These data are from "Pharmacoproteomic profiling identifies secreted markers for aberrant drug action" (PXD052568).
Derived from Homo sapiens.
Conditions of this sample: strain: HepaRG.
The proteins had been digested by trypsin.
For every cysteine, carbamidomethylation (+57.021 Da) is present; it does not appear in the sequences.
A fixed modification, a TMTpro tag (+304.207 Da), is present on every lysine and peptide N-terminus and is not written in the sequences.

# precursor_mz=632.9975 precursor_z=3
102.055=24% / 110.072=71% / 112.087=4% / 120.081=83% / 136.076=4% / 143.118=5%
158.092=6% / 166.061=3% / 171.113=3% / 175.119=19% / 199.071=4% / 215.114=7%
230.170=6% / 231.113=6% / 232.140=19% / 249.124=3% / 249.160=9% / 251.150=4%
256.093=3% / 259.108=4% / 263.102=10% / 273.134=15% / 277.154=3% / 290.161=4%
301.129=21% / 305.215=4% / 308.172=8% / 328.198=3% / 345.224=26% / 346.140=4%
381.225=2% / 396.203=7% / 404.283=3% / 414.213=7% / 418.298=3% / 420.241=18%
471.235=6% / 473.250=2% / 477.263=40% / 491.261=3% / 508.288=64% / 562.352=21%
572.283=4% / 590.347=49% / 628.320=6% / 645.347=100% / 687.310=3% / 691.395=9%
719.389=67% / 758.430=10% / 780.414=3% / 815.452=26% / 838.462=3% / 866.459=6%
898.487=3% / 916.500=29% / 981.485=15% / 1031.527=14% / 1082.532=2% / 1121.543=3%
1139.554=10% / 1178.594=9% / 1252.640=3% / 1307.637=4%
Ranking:
#1 N(+0.98)GLEFDTGIHYIGR (firm)
Mods: deamidation on N1 | Explained intensity: 93% | Bonds covered: 13 of 13 | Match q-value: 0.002 | Protein match: All-trans-retinol 13,14-reductase (RETSAT, Q6NUM9) | Protein's organism: Homo sapiens | Residues the ladder does not order: none
Fragment assignments:
175.119	y1
232.140	y2
345.224	y3
508.288	y4
645.347	y5
758.430	y6
815.452	y7
916.500	y8
1031.527	y9
1178.594	y10
1307.637	y11
420.241	b1
477.263	b2
590.347	b3
719.389	b4
866.459	b5
981.485	b6
1082.532	b7
1139.554	b8
1252.640	b9
158.092	y1-17
215.114	y2-17
328.198	y3-17
491.261	y4-17
628.320	y5-17
898.487	y8-18
1121.543	b8-18
562.352	a3
691.395	a4
838.462	a5
143.118	internal-GL-28
171.113	internal-GL
249.160	internal-YI-28
251.150	internal-IH
263.102	internal-FD
273.134	internal-HY-28
277.154	internal-YI
301.129	internal-HY
308.172	internal-GIH
414.213	internal-IHY
471.235	internal-GIHY
102.055	imm E
110.072	imm H
112.087	imm R-17
120.081	imm F
136.076	imm Y
305.215	tag ion